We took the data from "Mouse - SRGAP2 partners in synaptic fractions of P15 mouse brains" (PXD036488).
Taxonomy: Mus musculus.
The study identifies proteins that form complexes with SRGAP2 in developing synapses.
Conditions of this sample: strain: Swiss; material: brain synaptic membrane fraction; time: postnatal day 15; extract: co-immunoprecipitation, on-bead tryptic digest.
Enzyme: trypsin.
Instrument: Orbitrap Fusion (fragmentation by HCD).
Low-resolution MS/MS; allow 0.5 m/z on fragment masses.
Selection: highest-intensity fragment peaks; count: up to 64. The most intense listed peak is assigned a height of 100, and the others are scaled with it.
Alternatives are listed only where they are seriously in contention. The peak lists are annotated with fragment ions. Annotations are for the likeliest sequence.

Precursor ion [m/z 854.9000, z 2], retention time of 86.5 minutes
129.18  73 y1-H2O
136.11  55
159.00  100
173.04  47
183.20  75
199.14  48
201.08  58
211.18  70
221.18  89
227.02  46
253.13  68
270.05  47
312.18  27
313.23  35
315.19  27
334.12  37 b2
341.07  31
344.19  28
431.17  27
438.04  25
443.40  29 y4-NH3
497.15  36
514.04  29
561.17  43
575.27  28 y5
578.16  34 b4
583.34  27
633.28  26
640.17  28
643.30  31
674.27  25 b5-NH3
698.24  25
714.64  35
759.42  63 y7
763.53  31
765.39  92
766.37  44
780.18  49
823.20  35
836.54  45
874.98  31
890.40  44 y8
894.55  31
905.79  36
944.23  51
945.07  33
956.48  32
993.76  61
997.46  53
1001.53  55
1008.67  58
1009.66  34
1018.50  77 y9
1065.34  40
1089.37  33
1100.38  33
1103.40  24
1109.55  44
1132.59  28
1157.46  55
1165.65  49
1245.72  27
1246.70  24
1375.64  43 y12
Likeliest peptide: WM[Oxidation]EDIQMAIDLAEK - 90%
Chemical formula: C74H117N17O25S2; Calculated monoisotopic mass: 1707.7848 Da; Precursor error: +0.4 ppm; Intensity explained: 16%; Bonds covered: 6 of 13; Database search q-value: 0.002; Taxon: Mus musculus; Observed mass: 1707.785 Da